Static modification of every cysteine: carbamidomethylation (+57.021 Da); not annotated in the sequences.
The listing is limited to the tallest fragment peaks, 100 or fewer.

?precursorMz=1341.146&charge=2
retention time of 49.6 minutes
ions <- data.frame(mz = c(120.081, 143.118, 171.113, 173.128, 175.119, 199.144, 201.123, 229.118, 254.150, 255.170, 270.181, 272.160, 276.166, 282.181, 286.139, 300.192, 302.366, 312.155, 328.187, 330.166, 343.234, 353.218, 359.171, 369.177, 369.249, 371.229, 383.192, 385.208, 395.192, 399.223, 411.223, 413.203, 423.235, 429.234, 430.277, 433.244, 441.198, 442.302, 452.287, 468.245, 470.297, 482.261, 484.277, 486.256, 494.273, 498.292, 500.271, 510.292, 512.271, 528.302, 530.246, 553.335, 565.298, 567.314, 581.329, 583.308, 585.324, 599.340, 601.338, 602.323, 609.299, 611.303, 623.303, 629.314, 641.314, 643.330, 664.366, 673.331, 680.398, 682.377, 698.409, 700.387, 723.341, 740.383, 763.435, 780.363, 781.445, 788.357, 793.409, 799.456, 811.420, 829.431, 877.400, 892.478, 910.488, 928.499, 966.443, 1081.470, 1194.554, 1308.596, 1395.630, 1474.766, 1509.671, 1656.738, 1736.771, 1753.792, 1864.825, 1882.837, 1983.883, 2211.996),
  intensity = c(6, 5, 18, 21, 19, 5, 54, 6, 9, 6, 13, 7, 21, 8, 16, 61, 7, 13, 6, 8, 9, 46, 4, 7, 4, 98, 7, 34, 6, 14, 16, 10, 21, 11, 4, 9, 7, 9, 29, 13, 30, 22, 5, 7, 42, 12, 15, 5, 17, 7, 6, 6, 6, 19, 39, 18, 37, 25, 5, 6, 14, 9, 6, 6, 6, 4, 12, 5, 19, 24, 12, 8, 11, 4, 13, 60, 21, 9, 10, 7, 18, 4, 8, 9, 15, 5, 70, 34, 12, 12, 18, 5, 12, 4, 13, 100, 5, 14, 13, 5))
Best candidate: TVVAVDLTEPFNSNLDWGNDAFTR 0.99
Mods: none | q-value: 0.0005
Matched peaks:
120.081 imm F
143.118 int VA-CO
171.113 int VA
173.128 a2
175.119 y1
199.144 int VV
201.123 b2
229.118 int DL
270.181 int VVA
276.166 y2
282.181 b3-H2O
286.139 int AVD
300.192 b3
312.155 int DLT-H2O
328.187 int VDL
330.166 int DLT
343.234 a4
353.218 b4-H2O
359.171 int PFN
369.249 int VVAV
371.229 b4
385.208 int VAVD
399.223 int AVDL
423.235 y3
429.234 int VDLT
442.302 a5
452.287 b5-H2O
470.297 b5
494.273 y4
567.314 b6-H2O
585.324 b6
609.299 y5
673.331 int PFNSNL
680.398 b7-H2O
698.409 b7
723.341 y6
780.363 y7
781.445 b8-H2O
799.456 b8
877.400 y15++
910.488 b9-H2O
928.499 b9
966.443 y8
1081.470 y9
1194.554 y10
1308.596 y11
1395.630 y12
1509.671 y13
1656.738 y14
1736.771 y15-NH3
1753.792 y15
1864.825 y16-H2O
1882.837 y16
1983.883 y17
2211.996 y19

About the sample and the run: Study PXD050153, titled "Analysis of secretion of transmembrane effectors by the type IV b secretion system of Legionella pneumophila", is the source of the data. The specimen is from Legionella pneumophila. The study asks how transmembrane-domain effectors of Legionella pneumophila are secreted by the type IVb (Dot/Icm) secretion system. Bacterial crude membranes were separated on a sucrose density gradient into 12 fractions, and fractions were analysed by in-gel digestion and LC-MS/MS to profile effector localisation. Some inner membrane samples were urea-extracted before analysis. The digest was prepared with trypsin. How were the spectra acquired? On Q Exactive, using HCD.